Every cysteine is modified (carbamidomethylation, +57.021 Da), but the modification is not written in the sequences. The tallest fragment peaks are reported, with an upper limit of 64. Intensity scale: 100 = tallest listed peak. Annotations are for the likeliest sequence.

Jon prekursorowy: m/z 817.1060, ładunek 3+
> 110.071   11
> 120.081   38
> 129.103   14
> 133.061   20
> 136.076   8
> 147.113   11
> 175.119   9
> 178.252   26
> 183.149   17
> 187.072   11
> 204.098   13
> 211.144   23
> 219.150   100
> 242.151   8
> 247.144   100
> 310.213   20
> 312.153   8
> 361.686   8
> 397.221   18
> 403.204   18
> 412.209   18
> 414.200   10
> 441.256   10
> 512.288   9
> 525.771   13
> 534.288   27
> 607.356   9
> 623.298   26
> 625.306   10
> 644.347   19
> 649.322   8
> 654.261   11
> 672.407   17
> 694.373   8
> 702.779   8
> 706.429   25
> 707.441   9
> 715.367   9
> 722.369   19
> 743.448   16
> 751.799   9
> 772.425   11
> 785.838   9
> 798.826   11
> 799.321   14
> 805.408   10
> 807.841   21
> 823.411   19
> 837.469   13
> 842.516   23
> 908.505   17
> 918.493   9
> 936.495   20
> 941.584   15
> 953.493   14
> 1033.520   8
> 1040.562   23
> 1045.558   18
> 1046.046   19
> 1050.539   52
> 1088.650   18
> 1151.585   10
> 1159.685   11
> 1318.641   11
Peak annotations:
y1 +N: 133.06
y2 +A: 204.10
y6: 644.35
y10: 1040.56
y20++: 1045.56
b2 +VF: 247.14
y2-NH3: 187.07
b6-H2O: 607.36
a2: 219.15
internal-PLV: 310.21
internal-PGNK: 397.22
internal-PLVM: 441.26
internal-PLVMA: 512.29
internal-PPAYGH: 623.30
Imm-H: 110.07
Imm-F: 120.08
Imm-Y: 136.08
Peptide: VFIPPAYGHVTINPGNKPLVMAN (prob. 0.90)
Molecular formula: C114H177N29O29S
Monoisotopic mass: 2448.2988 Da
Error: -1.1 ppm
Matched intensity: 39%
Observed mass: 2448.296 Da
Peptide ends: one end was not made by the enzyme
Order taken from the database: V1-F2, P4-N13, P14-K17, P18-M21

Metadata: The origin of the sample is Moorella thermoacetica ATCC 39073. Experimental condition: strain: ATCC 39073. The proteins underwent trypsin digestion. The measurements used Orbitrap Fusion Lumos as the mass spectrometer and HCD for fragmentation.